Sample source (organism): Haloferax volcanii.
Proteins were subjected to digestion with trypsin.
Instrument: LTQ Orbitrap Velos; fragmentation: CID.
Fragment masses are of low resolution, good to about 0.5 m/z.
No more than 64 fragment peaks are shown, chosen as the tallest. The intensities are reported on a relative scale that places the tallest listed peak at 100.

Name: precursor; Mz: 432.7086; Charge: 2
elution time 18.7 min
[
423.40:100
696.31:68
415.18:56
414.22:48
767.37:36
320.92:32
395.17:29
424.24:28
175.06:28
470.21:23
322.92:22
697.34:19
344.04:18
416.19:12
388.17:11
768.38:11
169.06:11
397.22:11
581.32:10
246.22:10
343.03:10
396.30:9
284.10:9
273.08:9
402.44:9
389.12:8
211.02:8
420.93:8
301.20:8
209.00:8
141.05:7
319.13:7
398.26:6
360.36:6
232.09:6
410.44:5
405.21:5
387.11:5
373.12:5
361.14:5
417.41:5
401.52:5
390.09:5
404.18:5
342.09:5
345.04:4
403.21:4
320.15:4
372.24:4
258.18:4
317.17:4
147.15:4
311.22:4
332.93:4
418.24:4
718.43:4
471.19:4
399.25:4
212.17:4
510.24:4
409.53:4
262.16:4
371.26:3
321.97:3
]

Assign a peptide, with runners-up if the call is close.
PADADTFK (prob. 99%)

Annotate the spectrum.
a2 141.05, y1 147.15, b2 169.06, b3 284.10, y3 395.17, y3 iso1 396.30, prec-H2O^2 423.40, b5 470.21, b5 iso1 471.19, y4 510.24, y5 581.32, y6 696.31, y6 iso1 697.34, b7 718.43, y7 767.37, y7 iso1 768.38

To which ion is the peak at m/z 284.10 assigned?
That's b3 at m/z 284.10, in other words the first 3 residues (PAD), charge 1+.

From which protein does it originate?
Aldehyde ferredoxin oxidoreductase (FQA18_12340, A0A6C0UVN9), residues 217 to 224 (shared; other genes: 1).

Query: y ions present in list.
y1, y3, y4, y5, y6 and y7.

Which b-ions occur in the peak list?
b2, b3, b5 and b7.